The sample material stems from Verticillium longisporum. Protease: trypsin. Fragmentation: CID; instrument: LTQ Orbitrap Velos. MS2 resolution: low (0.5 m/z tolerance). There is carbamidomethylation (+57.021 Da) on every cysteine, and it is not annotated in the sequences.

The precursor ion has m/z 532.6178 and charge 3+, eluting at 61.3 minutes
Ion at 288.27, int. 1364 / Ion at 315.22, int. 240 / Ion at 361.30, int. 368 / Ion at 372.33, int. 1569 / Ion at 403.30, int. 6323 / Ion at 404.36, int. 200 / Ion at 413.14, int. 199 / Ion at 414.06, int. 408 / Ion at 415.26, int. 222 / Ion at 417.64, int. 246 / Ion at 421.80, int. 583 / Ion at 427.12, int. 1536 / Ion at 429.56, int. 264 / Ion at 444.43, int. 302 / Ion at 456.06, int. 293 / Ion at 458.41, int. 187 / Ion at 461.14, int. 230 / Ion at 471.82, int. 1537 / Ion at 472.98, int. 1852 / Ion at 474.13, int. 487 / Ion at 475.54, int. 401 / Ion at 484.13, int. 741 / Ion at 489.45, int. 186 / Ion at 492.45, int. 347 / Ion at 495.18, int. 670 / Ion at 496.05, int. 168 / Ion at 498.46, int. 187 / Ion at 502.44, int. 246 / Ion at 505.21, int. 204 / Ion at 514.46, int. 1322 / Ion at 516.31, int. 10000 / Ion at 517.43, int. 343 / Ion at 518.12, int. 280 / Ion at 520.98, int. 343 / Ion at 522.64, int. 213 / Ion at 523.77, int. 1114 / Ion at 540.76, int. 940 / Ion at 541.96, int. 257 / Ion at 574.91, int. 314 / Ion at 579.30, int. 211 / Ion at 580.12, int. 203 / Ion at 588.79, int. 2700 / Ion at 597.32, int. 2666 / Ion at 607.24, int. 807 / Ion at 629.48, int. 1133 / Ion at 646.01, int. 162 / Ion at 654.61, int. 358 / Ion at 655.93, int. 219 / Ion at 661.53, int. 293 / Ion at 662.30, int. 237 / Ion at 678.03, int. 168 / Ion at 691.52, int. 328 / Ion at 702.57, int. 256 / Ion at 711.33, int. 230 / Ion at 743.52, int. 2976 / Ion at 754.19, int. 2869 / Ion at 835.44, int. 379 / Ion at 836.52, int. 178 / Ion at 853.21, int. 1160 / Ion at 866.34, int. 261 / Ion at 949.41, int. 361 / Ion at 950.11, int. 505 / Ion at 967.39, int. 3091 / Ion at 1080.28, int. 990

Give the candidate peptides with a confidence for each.
LTNDYFVNLLDIR, probability 99%

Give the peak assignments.
516.31	y(4)
403.30	y(3)
967.39	b(8)
743.52	y(6)
754.19	b(6)
588.79	b(10)-H2O^2+ or b(10)-NH3^2+
597.32	b(10)^2+
372.33	y(6)^2+
427.12	b(7)^2+ or b(4)-NH3
288.27	y(2)
853.21	b(7)
629.48	y(5)
1080.28	b(9)
540.76	b(9)^2+
607.24	b(5)
421.80	y(7)^2+
949.41	b(8)-H2O
517.43	y(4) isotope
691.52	y(11)^2+
711.33	b(12)^2+
404.36	y(3) isotope

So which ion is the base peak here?
You are looking at y(4) at m/z 516.31, which corresponds to the last 4 residues (LDIR), charge 1+.

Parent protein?
Peroxidase (BN1723_003697, A0A0G4MAG3), residues 503 to 515; it is shared, with other genes numbering 2.

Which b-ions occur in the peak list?
b5, b6, b7, b8, b9, b10 and b12.